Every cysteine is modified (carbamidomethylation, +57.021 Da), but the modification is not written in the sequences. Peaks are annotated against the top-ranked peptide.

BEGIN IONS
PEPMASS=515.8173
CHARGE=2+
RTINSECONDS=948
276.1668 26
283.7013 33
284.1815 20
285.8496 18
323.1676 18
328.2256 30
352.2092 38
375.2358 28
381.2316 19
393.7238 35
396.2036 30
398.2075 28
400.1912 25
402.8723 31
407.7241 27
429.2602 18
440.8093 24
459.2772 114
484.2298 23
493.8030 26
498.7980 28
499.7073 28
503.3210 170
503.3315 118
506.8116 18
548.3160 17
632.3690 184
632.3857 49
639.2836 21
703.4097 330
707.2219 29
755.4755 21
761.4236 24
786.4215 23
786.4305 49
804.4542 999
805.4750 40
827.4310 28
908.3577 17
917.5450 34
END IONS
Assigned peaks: 276.1668 (y2 +TR) | 375.2358 (y3 +V) | 503.3315 (y4 +K) | 632.3690 (y5 +E) | 703.4097 (y6 +A) | 352.2092 (y6(2+)) | 804.4542 (y7 +T) | 917.5450 (y8 +I) | 459.2772 (y8(2+)) | 328.2256 (b3 +LIT) | 755.4755 (b7) | 393.7238 (y7-18(2+)) | 506.8116 (precursor-18(2+))
Sequences that fit:
1. LITAEKVTR, probability 0.99
Modifications: none | Molecular formula: C45H83N13O14 | Theoretical neutral mass: 1029.6182 Da | Mass error: +1.7 ppm | Intensity explained: 70% | Bonds covered: 7 of 8 | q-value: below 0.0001 | Order taken from the database: T8-R9

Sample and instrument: The sample comes from Caulobacter vibrioides NA1000. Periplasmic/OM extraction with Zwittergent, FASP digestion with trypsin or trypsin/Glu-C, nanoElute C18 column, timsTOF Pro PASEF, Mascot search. Enzyme: trypsin. MS instrument: timsTOF Pro.